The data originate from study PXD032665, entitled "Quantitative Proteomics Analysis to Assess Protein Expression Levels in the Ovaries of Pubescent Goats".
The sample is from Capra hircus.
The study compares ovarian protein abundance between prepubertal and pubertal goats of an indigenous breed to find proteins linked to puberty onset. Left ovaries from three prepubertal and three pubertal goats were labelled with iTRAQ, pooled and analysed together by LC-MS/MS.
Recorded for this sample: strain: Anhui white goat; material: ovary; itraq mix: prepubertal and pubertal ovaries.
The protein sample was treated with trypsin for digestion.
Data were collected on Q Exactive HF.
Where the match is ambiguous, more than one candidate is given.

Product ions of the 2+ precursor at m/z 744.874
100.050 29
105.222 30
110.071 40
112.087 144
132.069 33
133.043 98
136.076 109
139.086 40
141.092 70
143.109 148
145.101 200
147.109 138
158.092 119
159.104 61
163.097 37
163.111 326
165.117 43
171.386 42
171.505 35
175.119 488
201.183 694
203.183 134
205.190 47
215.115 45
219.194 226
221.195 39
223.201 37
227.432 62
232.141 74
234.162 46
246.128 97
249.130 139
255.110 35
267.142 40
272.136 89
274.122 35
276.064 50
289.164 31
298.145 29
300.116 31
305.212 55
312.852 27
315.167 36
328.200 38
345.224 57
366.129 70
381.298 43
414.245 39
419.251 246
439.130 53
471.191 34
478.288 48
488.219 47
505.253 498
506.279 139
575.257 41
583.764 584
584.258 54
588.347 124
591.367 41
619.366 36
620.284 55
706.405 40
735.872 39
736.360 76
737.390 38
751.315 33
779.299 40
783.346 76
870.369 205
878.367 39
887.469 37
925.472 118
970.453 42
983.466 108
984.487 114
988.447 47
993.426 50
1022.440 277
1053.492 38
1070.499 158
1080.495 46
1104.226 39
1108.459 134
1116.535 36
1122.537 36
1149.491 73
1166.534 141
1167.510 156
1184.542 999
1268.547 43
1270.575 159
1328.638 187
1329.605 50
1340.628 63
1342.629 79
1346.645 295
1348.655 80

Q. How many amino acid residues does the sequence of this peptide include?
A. 10 amino acid residues.

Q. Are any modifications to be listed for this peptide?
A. Yes - an iTRAQ 8-plex tag on the N-terminus and carbamidomethylation on C7.

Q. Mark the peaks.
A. 175.119: y1, 232.141: y2, 345.224: y3, 505.253: y4, 620.284: y5, 783.346: y6, 870.369: y7, 983.466: y8, 1070.499: y9, 419.251: b1, 506.279: b2, 619.366: b3, 706.405: b4, 984.487: b6, 158.092: y1-NH3, 215.115: y2-NH3, 328.200: y3-NH3, 478.288: a2, 591.367: a3, 735.872: p-H2O++, 736.360: p-NH3++, 366.129: internal SYD, 439.130: internal YDC[+57.0215], 112.087: immonium R-NH3, 133.043: immonium C(cam), 136.076: immonium Y, 305.212: whole tag

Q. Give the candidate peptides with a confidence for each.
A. [+304.2054]-NSLSYDC[+57.0215]IGR
Chance of being right: 0.99

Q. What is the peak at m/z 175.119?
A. Peak at m/z 175.119, assigned y1: the last residue (R), charge 1+.

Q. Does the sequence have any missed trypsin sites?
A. No missed cleavages.

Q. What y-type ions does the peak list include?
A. y1, y2, y3, y4, y5, y6, y7, y8 and y9.

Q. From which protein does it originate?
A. Hydroxymethylglutaryl-CoA synthase (HMGCS1, A0A8C2R7E0), residues 80 to 89.